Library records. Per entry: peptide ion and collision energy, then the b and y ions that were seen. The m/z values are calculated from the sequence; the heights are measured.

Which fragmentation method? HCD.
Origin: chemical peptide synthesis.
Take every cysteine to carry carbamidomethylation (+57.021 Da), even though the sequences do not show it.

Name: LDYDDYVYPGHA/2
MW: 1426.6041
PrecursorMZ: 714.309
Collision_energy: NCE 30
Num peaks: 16
227.11 21 y2
229.12 25 b2
284.14 9 y3
381.19 100 y4
392.18 6 b3
461.21 2 y8++
507.21 6 b4
544.25 49 y5
622.24 5 b5
643.32 13 y6
785.30 3 b6
806.38 11 y7
921.41 10 y8
1036.44 10 y9
1199.50 6 y10
1314.53 4 y11

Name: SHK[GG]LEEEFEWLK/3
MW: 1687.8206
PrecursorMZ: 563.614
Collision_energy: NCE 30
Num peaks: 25
147.11 72 y1
225.10 44 b2
260.20 38 y2
290.66 5 b4++
355.19 16 b5++
361.70 13 y5++
419.71 12 b6++
446.28 44 y3
467.24 13 b3
484.23 15 b7++
575.32 46 y4
580.32 12 b4
622.28 4 b9++
709.36 23 b5
715.32 5 b10++
722.39 100 y5
732.87 11 y10++
838.41 15 b6
851.43 51 y6
967.45 10 b7
980.47 40 y7
1109.52 11 y8
1114.52 4 b8
1222.60 5 y9
1243.56 4 b9

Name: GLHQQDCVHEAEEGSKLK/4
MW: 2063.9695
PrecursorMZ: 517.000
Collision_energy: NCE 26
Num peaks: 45
147.11 10 y1
171.11 1 b2
238.17 4 y4++
260.20 7 y2
266.68 46 y5++
308.17 26 b3
331.20 21 y6++
340.16 3 b6++
376.53 16 y10+++
388.29 7 y3
409.55 6 y11+++
420.18 6 b7++
425.86 3 b11+++
431.24 3 y8++
436.23 10 b4
462.89 13 y12+++
468.87 3 b12+++
475.32 16 y4
495.76 9 y9++
501.24 4 y13+++
511.88 3 b13+++
532.35 51 y5
538.24 20 b9++
543.92 3 y14+++
564.29 44 b5
586.61 19 y15+++
602.76 17 b10++
613.82 9 y11++
632.30 41 y16+++
638.28 37 b11++
640.30 11 b17+++
661.39 17 y6
679.32 14 b6
693.84 9 y12++
702.80 100 b12++
751.35 14 y13++
767.32 30 b13++
790.43 4 y7
795.83 6 b14++
815.38 1 y14++
839.35 13 b7
861.47 6 y8
903.40 1 b16++
938.41 6 b8
990.51 3 y9

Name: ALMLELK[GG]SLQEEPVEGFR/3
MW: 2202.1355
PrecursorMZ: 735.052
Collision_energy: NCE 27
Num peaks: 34
175.12 5 y1
185.13 41 b2
316.17 30 b3
322.19 1 y2
352.69 31 y6++
379.21 17 y3
417.21 1 y7++
429.25 9 b4
508.25 16 y4
545.76 5 y9++
558.30 14 b5
602.30 1 y10++
607.32 6 y5
621.35 1 b10++
645.82 2 y11++
671.38 8 b6
685.87 1 b11++
704.37 100 y6
766.89 22 y12++
823.43 19 y13++
833.42 22 y7
887.95 18 y14++
913.52 7 b7
944.49 20 y15++
962.46 29 y8
1000.55 3 b8
1010.01 13 y16++
1090.52 14 y9
1113.63 3 b9
1203.60 5 y10
1241.69 1 b10
1290.63 14 y11
1499.78 1 b12
1532.77 1 y12

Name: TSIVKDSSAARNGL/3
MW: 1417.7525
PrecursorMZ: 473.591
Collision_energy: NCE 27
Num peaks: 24
132.10 7 y1
189.09 39 b2
189.12 2 y2
265.66 2 y5++
301.17 4 y6++
302.17 6 b3
303.17 2 y3
344.69 2 y7++
401.24 2 b4
459.27 11 y4
509.77 52 y10++
530.30 42 y5
559.30 71 y11++
601.34 29 y6
615.84 100 y12++
644.34 10 b13++
659.36 68 y13++
688.37 10 y7
731.39 6 b7
775.41 13 y8
818.43 4 b8
890.43 27 y9
1018.53 11 y10
1117.60 2 y11

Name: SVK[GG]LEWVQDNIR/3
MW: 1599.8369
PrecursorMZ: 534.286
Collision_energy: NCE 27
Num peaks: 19
175.12 5 y1
187.11 11 b2
288.20 2 y2
323.17 7 y5++
372.70 6 y6++
402.25 9 y3
429.25 9 b3
465.74 4 y7++
478.76 3 b7++
517.27 33 y4
542.33 4 b4
586.81 1 y9++
645.33 100 y5
707.88 34 y10++
744.40 21 y6
857.45 27 b6
930.48 8 y7
956.52 6 b7
1059.52 6 y8